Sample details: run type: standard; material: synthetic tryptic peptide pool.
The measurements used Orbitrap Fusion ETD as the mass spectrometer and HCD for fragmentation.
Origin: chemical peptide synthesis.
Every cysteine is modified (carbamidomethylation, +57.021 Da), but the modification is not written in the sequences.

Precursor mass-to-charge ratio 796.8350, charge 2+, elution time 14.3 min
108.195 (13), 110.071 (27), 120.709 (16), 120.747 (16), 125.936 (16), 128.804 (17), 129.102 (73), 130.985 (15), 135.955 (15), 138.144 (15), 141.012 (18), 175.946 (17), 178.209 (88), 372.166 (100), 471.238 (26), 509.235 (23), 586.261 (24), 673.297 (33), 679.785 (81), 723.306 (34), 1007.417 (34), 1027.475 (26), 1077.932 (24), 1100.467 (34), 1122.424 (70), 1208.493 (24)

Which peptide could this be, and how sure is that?
FSHVDSPNSECKGE
Est. probability: 0.99

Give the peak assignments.
  1007.42 y9
  1122.42 y10
  679.79 y12^2
  372.17 b3
  471.24 b4
  586.26 b5
  673.30 b6
  1100.47 b10
  723.31 b13^2
  110.07 imm(H)